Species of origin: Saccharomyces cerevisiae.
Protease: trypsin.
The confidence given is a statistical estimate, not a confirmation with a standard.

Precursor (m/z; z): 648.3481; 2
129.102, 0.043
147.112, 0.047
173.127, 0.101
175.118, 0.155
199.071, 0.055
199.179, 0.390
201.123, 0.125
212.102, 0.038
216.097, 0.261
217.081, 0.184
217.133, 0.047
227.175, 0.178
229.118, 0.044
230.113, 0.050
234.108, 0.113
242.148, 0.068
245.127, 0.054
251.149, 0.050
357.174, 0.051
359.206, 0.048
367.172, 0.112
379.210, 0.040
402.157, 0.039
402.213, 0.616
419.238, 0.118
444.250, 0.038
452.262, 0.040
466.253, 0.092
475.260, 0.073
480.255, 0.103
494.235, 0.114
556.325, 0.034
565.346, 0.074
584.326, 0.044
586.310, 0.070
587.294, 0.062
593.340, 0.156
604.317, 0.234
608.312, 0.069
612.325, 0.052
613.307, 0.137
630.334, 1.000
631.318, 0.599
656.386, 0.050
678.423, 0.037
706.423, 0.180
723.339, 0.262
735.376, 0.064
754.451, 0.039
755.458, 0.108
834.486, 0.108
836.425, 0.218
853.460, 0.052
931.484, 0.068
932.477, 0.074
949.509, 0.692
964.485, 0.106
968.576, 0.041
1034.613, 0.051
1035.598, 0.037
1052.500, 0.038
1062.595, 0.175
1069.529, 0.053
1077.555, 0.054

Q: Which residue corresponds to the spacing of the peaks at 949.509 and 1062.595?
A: For a gap of 113.086, the match is leucine or isoleucine (L/I), with residue mass 113.084.

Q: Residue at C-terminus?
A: S = serine.

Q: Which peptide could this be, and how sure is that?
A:
* ILTQHLQDLQS, 0.99

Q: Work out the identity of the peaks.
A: 234.108 y2, 1069.529 y9, 227.175 b2, 593.340 b5, 706.423 b6, 834.486 b7, 949.509 b8, 475.260 b8^2, 1062.595 b9, 216.097 y2-H2O, 217.081 y2-NH3, 1052.500 y9-NH3, 931.484 b8-H2O, 932.477 b8-NH3, 466.253 b8-H2O^2, 199.179 a2, 565.346 a5, 357.174 internal-LQD, 367.172 internal-TQH, 379.210 internal-QHL, 480.255 internal-LTQH, 494.235 internal-HLQD

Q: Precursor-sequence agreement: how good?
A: The calculated m/z comes out at 648.3513, for an error of -5.0 ppm.

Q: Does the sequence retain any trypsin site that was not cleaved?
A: The peptide contains none.